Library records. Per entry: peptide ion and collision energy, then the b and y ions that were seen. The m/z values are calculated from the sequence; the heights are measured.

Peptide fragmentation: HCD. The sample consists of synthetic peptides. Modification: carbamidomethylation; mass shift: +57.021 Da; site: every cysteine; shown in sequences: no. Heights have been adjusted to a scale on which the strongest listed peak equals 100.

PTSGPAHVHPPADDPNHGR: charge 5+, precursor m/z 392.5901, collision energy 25
[175.12,10%] <y1>
[185.10,12%] <y3^2>
[199.11,23%] <b2>
[232.14,15%] <y2>
[290.65,100%] <y5^2>
[324.66,18%] <b7^2>
[326.82,10%] <y9^3>
[343.16,19%] <b4>
[359.17,79%] <y10^3>
[369.20,35%] <y3>
[374.19,16%] <b8^2>
[441.20,14%] <y8^2>
[442.72,35%] <b9^2>
[460.55,46%] <b14^3>
[483.24,18%] <y4>
[483.56,17%] <y13^3>
[489.72,45%] <y9^2>
[538.25,39%] <y10^2>
[558.60,16%] <y16^3>
[580.30,17%] <y5>
[587.61,16%] <y17^3>
[690.32,21%] <b14^2>
[747.38,15%] <b8>

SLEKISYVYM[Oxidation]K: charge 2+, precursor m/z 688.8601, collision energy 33
[147.11,50%] <y1>
[201.12,100%] <b2>
[294.15,75%] <y2>
[330.17,38%] <b3>
[457.21,70%] <y3>
[458.26,21%] <b4>
[524.28,28%] <y8^2>
[542.29,2%] <b9^2>
[556.28,21%] <y4>
[571.34,60%] <b5>
[588.80,17%] <y9^2>
[645.34,4%] <y10^2>
[658.38,16%] <b6>
[719.34,20%] <y5>
[806.38,86%] <y6>
[821.44,19%] <b7>
[919.46,64%] <y7>
[920.51,52%] <b8>
[1047.55,24%] <y8>
[1083.57,15%] <b9>
[1176.60,22%] <y9>
[1230.61,4%] <b10>

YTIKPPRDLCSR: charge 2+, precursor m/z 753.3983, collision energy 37
[175.12,66%] <y1>
[265.12,65%] <b2>
[422.18,17%] <y3>
[500.75,86%] <y8^2>
[535.27,100%] <y4>
[564.80,15%] <y9^2>
[621.34,19%] <y10^2>
[650.29,31%] <y5>
[903.45,17%] <y7>
[971.53,46%] <b8>
[1000.50,27%] <y8>

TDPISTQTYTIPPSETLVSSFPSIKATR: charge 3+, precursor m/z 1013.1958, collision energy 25
[175.12,3%] <y1>
[276.17,2%] <y2>
[314.13,7%] <b3>
[427.22,6%] <b4>
[503.79,2%] <y9^2>
[514.25,4%] <b5>
[547.30,3%] <y10^2>
[615.30,2%] <b6>
[743.36,5%] <b7>
[772.47,9%] <y7>
[844.40,5%] <b8>
[860.47,2%] <y16^2>
[908.99,100%] <y17^2>
[965.54,7%] <y18^2>
[1006.57,5%] <y9>
[1016.06,7%] <y19^2>
[1093.60,11%] <y10>
[1097.59,9%] <y20^2>
[1108.52,2%] <b10>
[1148.12,10%] <y21^2>
[1192.67,7%] <y11>
[1212.14,4%] <y22^2>
[1221.60,4%] <b11>
[1305.75,2%] <y12>
[1306.18,8%] <y24^2>
[1362.73,2%] <y25^2>
[1816.98,11%] <y17>

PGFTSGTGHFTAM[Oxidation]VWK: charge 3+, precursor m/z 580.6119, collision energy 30
[147.11,50%] <y1>
[155.08,100%] <b2>
[290.15,4%] <y4^2>
[302.15,29%] <b3>
[333.19,50%] <y2>
[403.20,5%] <b4>
[421.69,39%] <b9^2>
[432.26,12%] <y3>
[495.23,9%] <b10^2>
[518.26,21%] <y8^2>
[546.77,6%] <y9^2>
[579.30,9%] <y4>
[597.29,9%] <y10^2>
[625.80,12%] <y11^2>
[650.33,14%] <y5>
[654.79,37%] <b13^2>
[669.32,42%] <y12^2>
[704.32,7%] <b14^2>
[705.32,11%] <b8>
[719.84,44%] <y13^2>
[751.38,42%] <y6>
[793.38,36%] <y14^2>
[821.89,71%] <y15^2>
[842.38,11%] <b9>
[898.45,34%] <y7>

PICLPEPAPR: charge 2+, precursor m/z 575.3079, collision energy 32
[175.12,1%] <y1>
[211.14,21%] <b2>
[272.17,2%] <y2>
[333.68,3%] <y6^2>
[371.17,50%] <b3>
[440.26,32%] <y4>
[484.26,10%] <b4>
[569.30,2%] <y5>
[666.36,100%] <y6>
[710.35,2%] <b6>
[779.44,23%] <y7>
[939.47,77%] <y8>
[1052.56,9%] <y9>

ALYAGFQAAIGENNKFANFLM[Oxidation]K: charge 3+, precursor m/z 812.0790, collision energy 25
[147.11,3%] <y1>
[185.13,16%] <b2>
[294.15,7%] <y2>
[348.19,27%] <b3>
[407.23,3%] <y3>
[419.23,8%] <b4>
[476.25,4%] <b5>
[554.30,1%] <y4>
[621.82,2%] <y10^2>
[623.32,2%] <b6>
[686.34,2%] <y11^2>
[714.85,14%] <y12^2>
[739.38,6%] <y6>
[771.39,11%] <y13^2>
[806.91,22%] <y14^2>
[842.43,34%] <y15^2>
[886.45,5%] <y7>
[906.46,24%] <y16^2>
[940.97,2%] <b18^2>
[979.99,21%] <y17^2>
[1008.50,100%] <y18^2>
[1044.02,62%] <y19^2>
[1125.55,49%] <y20^2>
[1242.63,3%] <y10>
[1371.67,1%] <y11>
[1428.69,9%] <y12>
[1541.78,3%] <y13>
[1612.82,2%] <y14>
[1683.85,1%] <y15>

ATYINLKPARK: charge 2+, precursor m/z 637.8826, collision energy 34
[147.11,13%] <y1>
[173.09,17%] <b2>
[336.16,17%] <b3>
[413.77,17%] <y7^2>
[449.24,8%] <b4>
[470.31,14%] <y8^2>
[471.30,100%] <y4>
[551.84,20%] <y9^2>
[563.28,9%] <b5>
[599.40,46%] <y5>
[712.48,33%] <y6>
[826.53,100%] <y7>
[939.61,47%] <y8>
[1102.67,28%] <y9>

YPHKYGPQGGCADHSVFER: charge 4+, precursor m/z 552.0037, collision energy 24
[175.12,4%] <y1>
[261.12,6%] <b2>
[387.70,6%] <y6^2>
[398.18,1%] <b3>
[422.21,1%] <b7^2>
[451.23,3%] <y3>
[486.24,2%] <b8^2>
[487.22,100%] <y13^3>
[523.56,5%] <b14^3>
[550.30,5%] <y4>
[589.26,2%] <y10^2>
[603.28,5%] <y16^3>
[617.77,5%] <y11^2>
[623.28,1%] <b11^2>
[637.33,15%] <y5>
[648.96,29%] <y17^3>
[681.31,10%] <y18^3>
[716.31,3%] <b13^2>
[730.32,1%] <y13^2>
[840.37,1%] <y15^2>

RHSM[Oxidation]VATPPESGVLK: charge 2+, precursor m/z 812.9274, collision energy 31
[147.11,46%] <y1>
[260.20,63%] <y2>
[416.29,14%] <y4>
[503.32,42%] <y5>
[605.29,8%] <b11^2>
[633.80,54%] <b12^2>
[683.33,28%] <b13^2>
[698.34,28%] <b6>
[729.41,13%] <y7>
[734.88,11%] <y14^2>
[739.87,17%] <b14^2>
[799.39,100%] <b7>
[826.47,71%] <y8>
[927.51,16%] <y9>
[998.55,10%] <y10>
[1122.54,16%] <b10>
[1266.59,21%] <b12>
[1365.66,33%] <b13>

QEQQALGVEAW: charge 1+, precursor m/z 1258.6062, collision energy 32
[205.10,23%] <y1>
[258.11,34%] <b2>
[386.17,100%] <b3>
[514.23,37%] <b4>
[585.26,83%] <b5>
[698.35,46%] <b6>
[755.37,29%] <b7>
[854.44,40%] <b8>
[983.48,17%] <b9>

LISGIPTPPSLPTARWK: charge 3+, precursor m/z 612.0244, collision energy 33
[147.11,2%] <y1>
[227.18,12%] <b2>
[314.21,2%] <b3>
[371.23,12%] <b4>
[379.72,4%] <y6^2>
[436.26,1%] <y7^2>
[479.78,1%] <y8^2>
[484.31,3%] <b5>
[489.29,2%] <y3>
[528.30,8%] <y9^2>
[560.33,1%] <y4>
[576.83,100%] <y10^2>
[627.35,4%] <y11^2>
[661.38,1%] <y5>
[675.88,12%] <y12^2>
[732.42,1%] <y13^2>
[758.43,14%] <y6>
[804.45,4%] <y15^2>
[871.51,1%] <y7>
[958.55,2%] <y8>
[1055.60,6%] <y9>
[1152.65,9%] <y10>
[1253.70,1%] <y11>
[1350.75,2%] <y12>

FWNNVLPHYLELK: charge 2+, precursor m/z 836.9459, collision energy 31
[147.11,8%] <y1>
[260.20,13%] <y2>
[334.15,32%] <b2>
[389.24,3%] <y3>
[448.20,9%] <b3>
[502.32,10%] <y4>
[562.24,10%] <b4>
[661.31,14%] <b5>
[665.39,12%] <y5>
[670.37,6%] <y11^2>
[763.41,2%] <y12^2>
[763.89,2%] <b12^2>
[774.39,2%] <b6>
[802.45,17%] <y6>
[899.50,100%] <y7>
[1012.58,41%] <y8>
[1111.65,14%] <y9>
[1171.57,2%] <b9>
[1225.69,12%] <y10>
[1339.74,21%] <y11>
[1413.69,2%] <b11>

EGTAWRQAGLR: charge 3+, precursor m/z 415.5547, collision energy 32
[175.12,20%] <y1>
[187.07,1%] <b2>
[288.20,2%] <y2>
[345.22,16%] <y3>
[350.71,41%] <y6^2>
[415.20,2%] <b7^2>
[416.26,20%] <y4>
[443.75,100%] <y7^2>
[479.27,54%] <y8^2>
[529.80,15%] <y9^2>
[544.32,13%] <y5>
[558.31,15%] <y10^2>